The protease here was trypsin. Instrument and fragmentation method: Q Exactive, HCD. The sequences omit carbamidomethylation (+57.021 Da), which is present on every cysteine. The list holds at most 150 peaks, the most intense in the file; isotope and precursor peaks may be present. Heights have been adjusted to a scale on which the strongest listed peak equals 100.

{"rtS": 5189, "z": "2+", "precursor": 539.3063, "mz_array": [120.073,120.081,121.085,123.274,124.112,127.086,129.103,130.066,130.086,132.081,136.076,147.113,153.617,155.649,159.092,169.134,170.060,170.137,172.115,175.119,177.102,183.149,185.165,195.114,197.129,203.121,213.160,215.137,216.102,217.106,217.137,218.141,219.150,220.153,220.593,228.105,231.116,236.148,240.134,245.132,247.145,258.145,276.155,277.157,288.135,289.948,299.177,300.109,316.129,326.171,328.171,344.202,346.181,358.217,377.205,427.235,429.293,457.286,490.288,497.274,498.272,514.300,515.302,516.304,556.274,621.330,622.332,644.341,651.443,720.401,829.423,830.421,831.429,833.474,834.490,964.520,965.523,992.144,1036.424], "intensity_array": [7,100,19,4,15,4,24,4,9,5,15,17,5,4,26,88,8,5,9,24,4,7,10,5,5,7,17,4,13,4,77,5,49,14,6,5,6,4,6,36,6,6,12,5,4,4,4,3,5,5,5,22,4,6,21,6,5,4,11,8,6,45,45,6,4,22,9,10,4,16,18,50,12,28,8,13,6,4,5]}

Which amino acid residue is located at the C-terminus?
Lysine, symbol K.

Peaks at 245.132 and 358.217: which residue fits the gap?
Peak-to-peak difference 113.085; matches leucine or isoleucine (L/I), residue mass 113.084.

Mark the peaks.
y1 +K: 147.11
y2 +E: 276.16
y3 +T: 377.21
y4 +L: 490.29
y5 +M: 621.33
y6 +V: 720.40
y7 +L: 833.47
y8 +M: 964.52
b2 +IM: 245.13
b3 +L: 358.22
b4 +V: 457.29
y1-H2O: 129.10
y1-NH3: 130.09
y2-H2O: 258.15
a2: 217.14
a4: 429.29
internal MLT-H2O: 328.17
internal MLV: 344.20
internal MLT: 346.18
a2 isotope: 218.14
y2 isotope: 277.16
y5 isotope: 622.33
y8 isotope: 965.52

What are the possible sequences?
IMLVMLTEK (prob. 99%)

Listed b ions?
b2, b3 and b4.

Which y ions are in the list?
y1, y2, y3, y4, y5, y6, y7 and y8.

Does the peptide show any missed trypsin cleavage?
None.